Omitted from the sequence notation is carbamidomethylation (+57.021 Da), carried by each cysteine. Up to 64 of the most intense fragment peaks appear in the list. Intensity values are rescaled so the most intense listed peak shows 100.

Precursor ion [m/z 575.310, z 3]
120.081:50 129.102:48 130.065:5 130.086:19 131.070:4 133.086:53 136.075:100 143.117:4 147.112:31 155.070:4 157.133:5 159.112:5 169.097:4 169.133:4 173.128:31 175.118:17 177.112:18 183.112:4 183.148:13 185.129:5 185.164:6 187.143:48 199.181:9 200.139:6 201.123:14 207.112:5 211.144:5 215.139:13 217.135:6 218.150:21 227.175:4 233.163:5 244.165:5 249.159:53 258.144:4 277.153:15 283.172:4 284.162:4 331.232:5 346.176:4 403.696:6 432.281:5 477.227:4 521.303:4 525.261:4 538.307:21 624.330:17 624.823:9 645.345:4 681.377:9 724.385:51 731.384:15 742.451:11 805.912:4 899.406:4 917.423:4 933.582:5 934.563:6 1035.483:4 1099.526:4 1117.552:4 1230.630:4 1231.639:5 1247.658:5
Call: LYSLGN(+0.98)GRWMLTLAK
ID confidence: 99%
Competing matches: n/a
Modified residues: deamidation on N6 | Molecular formula: C79H126N20O21S | Cleavages seen: 8 of 14 | Source protein: 2',3'-cyclic-nucleotide 3'-phosphodiesterase (CNP, P09543) | Protein positions: 372-386 | Species: Homo sapiens | Neutral mass: 1722.908 Da
Peak assignments:
129.10,y1-H2O
130.09,y1-NH3
136.08,immonium Y
147.11,y1
157.13,internal LA-CO
185.13,internal LA
187.14,internal LT-CO
200.14,y2-H2O
201.12,y2-NH3
215.14,internal LT
218.15,y2
249.16,a2
258.14,internal SLG
277.15,b2
331.23,y3
346.18,b3-H2O
432.28,y4
538.31,y9^2+
624.33,y11^2+
724.39,y13^2+
805.91,y14^2+
1230.63,y11-NH3
1231.64,y11-NH3 isotope
1247.66,y11

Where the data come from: Species: Homo sapiens. Conditions of this sample: run type: fraction series; strain: HEK293; material: cells; dose: 1 mg peptide; fraction: 06. Protein digestion was performed with trypsin. The experiment used HCD for fragmentation.